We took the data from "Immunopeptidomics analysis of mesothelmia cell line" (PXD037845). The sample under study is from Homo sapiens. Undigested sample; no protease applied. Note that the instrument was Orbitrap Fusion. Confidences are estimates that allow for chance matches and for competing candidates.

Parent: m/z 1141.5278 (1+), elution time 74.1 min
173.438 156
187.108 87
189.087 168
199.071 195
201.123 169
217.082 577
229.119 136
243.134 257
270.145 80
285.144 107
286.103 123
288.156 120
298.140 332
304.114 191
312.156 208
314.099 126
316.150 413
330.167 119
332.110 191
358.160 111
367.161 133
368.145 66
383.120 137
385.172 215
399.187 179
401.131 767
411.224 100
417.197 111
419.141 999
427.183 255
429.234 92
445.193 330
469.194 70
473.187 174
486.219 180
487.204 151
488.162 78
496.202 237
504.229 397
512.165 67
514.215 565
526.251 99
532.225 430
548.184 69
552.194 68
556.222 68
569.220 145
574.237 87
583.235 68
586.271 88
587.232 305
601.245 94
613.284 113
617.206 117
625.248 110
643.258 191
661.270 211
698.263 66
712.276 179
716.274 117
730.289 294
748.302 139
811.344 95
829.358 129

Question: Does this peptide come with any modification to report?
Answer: No modification to report.

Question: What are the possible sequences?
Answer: SESDIESVIY
Reliability: 99%
Competing matches: none

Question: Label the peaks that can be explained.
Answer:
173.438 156 ?
187.108 87 ?
189.087 168 a2
199.071 195 ?
201.123 169 ?
217.082 577 b2
229.119 136 ?
243.134 257 ?
270.145 80 ?
285.144 107 ?
286.103 123 ?
288.156 120 ?
298.140 332 internal SDI-H2O
304.114 191 b3
312.156 208 internal IES-H2O
314.099 126 internal ESD-H2O
316.150 413 internal SDI
330.167 119 internal IES
332.110 191 internal ESD
358.160 111 internal DIE
367.161 133 ?
368.145 66 ?
383.120 137 ?
385.172 215 ?
399.187 179 ?
401.131 767 ?
411.224 100 ?
417.197 111 ?
419.141 999 b4
427.183 255 ?
429.234 92 internal IESV
445.193 330 internal ESDI
469.194 70 ?
473.187 174 ?
486.219 180 ?
487.204 151 ?
488.162 78 ?
496.202 237 ?
504.229 397 a5
512.165 67 ?
514.215 565 b5-H2O
526.251 99 ?
532.225 430 b5
548.184 69 ?
552.194 68 ?
556.222 68 ?
569.220 145 ?
574.237 87 ?
583.235 68 ?
586.271 88 ?
587.232 305 ?
601.245 94 ?
613.284 113 ?
617.206 117 ?
625.248 110 ?
643.258 191 b6-H2O
661.270 211 b6
698.263 66 ?
712.276 179 ?
716.274 117 ?
730.289 294 b7-H2O
748.302 139 b7
811.344 95 ?
829.358 129 b8-H2O